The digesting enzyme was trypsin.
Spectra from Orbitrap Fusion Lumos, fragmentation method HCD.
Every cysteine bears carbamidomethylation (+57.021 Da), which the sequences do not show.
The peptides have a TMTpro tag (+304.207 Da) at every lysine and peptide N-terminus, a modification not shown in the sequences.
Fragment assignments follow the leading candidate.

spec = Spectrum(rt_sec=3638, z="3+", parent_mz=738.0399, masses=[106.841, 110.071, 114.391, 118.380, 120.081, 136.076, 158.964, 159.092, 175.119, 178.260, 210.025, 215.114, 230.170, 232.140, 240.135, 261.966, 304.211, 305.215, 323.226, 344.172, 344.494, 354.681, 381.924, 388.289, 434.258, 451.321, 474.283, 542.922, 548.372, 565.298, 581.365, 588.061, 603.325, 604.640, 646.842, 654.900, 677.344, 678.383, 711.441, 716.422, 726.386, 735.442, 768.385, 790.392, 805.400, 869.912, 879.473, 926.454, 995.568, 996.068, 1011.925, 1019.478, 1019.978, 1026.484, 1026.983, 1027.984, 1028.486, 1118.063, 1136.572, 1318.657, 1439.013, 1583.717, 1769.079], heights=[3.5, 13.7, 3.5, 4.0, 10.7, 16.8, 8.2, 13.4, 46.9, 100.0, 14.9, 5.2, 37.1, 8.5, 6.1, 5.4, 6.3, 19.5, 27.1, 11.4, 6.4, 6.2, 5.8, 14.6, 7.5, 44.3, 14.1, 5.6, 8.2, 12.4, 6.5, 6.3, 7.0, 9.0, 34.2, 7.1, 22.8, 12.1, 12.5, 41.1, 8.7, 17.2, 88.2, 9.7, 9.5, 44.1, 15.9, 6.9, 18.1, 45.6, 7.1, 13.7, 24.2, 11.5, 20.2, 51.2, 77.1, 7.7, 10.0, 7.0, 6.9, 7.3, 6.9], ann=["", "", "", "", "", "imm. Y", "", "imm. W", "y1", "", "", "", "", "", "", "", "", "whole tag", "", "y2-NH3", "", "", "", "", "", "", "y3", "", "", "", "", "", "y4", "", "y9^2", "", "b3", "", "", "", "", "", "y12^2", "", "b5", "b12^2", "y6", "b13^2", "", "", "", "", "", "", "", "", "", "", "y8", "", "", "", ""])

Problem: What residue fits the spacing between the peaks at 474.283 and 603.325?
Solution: The observed gap, 129.042, agrees with the residue mass of glutamate (E), 129.043.

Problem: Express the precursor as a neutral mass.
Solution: Subtract 1.00728 from the m/z and multiply the result by 3: 2211.098 Da.

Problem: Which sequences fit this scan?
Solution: {"QEDGADRQELYELWR": "confident"}

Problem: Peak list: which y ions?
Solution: y1, y3, y4, y6, y8, y9 and y12.

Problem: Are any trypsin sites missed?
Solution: 1 found, after R7.